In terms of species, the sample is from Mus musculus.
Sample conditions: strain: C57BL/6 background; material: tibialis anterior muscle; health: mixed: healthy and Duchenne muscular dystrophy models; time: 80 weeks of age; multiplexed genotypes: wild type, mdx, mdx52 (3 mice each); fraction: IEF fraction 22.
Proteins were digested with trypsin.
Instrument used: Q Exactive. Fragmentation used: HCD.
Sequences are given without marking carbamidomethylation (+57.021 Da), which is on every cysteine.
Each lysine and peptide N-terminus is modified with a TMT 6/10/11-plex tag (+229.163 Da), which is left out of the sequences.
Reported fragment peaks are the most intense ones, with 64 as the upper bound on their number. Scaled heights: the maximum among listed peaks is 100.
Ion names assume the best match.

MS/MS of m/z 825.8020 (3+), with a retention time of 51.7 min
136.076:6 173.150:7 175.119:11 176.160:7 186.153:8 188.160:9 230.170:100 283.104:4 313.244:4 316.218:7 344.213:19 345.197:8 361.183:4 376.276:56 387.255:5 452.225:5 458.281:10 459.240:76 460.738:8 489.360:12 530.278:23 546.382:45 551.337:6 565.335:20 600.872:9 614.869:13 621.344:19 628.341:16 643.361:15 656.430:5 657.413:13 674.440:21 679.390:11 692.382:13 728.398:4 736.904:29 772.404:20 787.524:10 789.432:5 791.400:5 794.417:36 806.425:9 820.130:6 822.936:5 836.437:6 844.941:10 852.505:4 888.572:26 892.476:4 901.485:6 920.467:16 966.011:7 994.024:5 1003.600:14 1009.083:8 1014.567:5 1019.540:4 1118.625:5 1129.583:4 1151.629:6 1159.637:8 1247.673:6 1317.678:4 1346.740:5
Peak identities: 376.276 y1 +K; 489.360 y2 +L; 546.382 y3 +G; 674.440 y4 +Q; 787.524 y5 +L; 888.572 y6 +T; 1003.600 y7 +D; 1118.625 y8 +D; 1247.673 y9 +E; 1346.740 y10 +V; 852.505 y11^2 +K; 1009.083 y14^2 +ALE; 344.213 b1 +N; 459.240 b2 +D; 530.278 b3 +A; 643.361 b4 +L; 772.404 b5 +E; 565.335 b6^2 +K; 614.869 b7^2 +V; 679.390 b8^2 +E; 736.904 b9^2 +D; 794.417 b10^2 +D; 844.941 b11^2 +T; 901.485 b12^2 +L; 994.024 b14^2 +QG; 656.430 y4-H2O; 657.413 y4-NH3; 892.476 b12-H2O^2; 316.218 a1; 820.130 precursor-NH3^3; 230.170 tag ion
Putative peptide: NDALEKVEDDTLQGLK (prob. 0.99)
Calculated mass: 2474.3837 Da; Precursor error: +0.2 ppm; Share of listed intensity explained: 72%; Source protein: Very long-chain specific acyl-CoA dehydrogenase, mitochondrial (Acadvl, P50544); Residues: 123-138; Protein's organism: Mus musculus; Measured neutral mass: 2474.384 Da; Order not shown by the fragments: none